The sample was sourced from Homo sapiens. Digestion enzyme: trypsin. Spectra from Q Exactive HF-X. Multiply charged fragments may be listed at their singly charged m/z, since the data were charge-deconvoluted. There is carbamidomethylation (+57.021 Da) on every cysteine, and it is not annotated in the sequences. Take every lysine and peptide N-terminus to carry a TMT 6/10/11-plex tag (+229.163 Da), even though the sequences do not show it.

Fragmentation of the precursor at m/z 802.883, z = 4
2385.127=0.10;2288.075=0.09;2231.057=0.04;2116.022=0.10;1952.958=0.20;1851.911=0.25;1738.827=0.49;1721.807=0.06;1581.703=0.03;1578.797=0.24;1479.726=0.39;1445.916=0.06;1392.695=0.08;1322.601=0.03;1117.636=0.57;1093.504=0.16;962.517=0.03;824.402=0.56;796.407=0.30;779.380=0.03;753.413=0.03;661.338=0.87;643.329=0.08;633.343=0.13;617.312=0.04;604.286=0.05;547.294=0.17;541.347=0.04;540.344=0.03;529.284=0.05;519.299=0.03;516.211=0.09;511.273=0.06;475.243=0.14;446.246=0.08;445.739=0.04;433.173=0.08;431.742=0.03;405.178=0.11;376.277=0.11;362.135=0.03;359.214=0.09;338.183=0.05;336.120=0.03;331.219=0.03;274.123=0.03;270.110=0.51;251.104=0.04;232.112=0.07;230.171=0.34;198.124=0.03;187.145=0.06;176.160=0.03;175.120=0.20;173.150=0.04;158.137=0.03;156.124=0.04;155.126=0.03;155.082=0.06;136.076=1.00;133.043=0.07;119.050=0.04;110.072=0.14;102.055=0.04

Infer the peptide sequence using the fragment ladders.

A precursor at m/z 802.883 with charge 4+ means a neutral mass of 3207.503 Da.

The y series goes from the C-terminus, and its starting value is water plus a proton (19.018):
y1 175.120: +156.102 = R
y2 338.183: +163.063 = Y
y3 475.243: +137.060 = H
y4 604.286: +129.043 = E
y(n) 1117.636: +513.350 = tentatively K(+229.16) + R, order unknown
y(n) 1392.695: +275.059 = tentatively C(+57.02) + D, order unknown
y(n) 1479.726: +87.031 = S
y(n) 1578.797: +99.071 = V
y(n) 1738.827: +160.030 = C(+57.02)
y(n) 1851.911: +113.084 = L/I
y(n) 1952.958: +101.047 = T
y(n) 2116.022: +163.064 = Y
y(n) 2231.057: +115.035 = D
y(n) 2288.075: +57.018 = G
y(n) 2385.127: +97.052 = P
Step from the last y ion to MH+: 823.38 = unidentified residues

b ladder from the N-terminus, baseline proton = 1.007:
b1 359.214: +358.207 = E with the terminal +229.16
b2 446.246: +87.032 = S
b3 547.294: +101.048 = T
b4 661.338: +114.044 = N
b5 824.402: +163.064 = Y
b(n) 1093.504: +269.102 = unidentified residues

Reading, N- to C-terminus: ESTNYPGDYTLCVS<275.059><513.350>EHYR (unresolved stretches are given as masses). I and L are not distinguished.

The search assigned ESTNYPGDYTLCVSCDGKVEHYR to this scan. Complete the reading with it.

275.059 = C[Carbamidomethyl]D (calculated 275.058)
513.350 = GK[TMT6plex]V (calculated 513.348)
The whole peptide comes to 3207.501 Da, against 3207.503 measured.

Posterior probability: 0.99
Labelled peaks:
| m/z | ion |
|---|---|
| 102.055 | imm(E) |
| 110.072 | imm(H) |
| 133.043 | imm(C(cam)) |
| 136.076 | imm(Y) |
| 155.082 | int PG |
| 175.120 | y1 |
| 230.171 | cleaved tag |
| 270.110 | int PGD |
| 274.123 | int LC |
| 331.219 | a1 |
| 336.120 | int GDY |
| 338.183 | y2 |
| 359.214 | b1 |
| 433.173 | int YPGD |
| 446.246 | b2 |
| 475.243 | y3 |
| 519.299 | a3 |
| 529.284 | b3-H2O |
| 547.294 | b3 |
| 604.286 | y4 |
| 633.343 | a4 |
| 643.329 | b4-H2O |
| 661.338 | b4 |
| 796.407 | a5 |
| 824.402 | b5 |
| 1093.504 | b8 |
| 1117.636 | y7 |
| 1392.695 | y9 |
| 1479.726 | y10 |
| 1578.797 | y11 |
| 1721.807 | y12-NH3 |
| 1738.827 | y12 |
| 1851.911 | y13 |
| 1952.958 | y14 |
| 2116.022 | y15 |
| 2231.057 | y16 |
| 2288.075 | y17 |
| 2385.127 | y18 |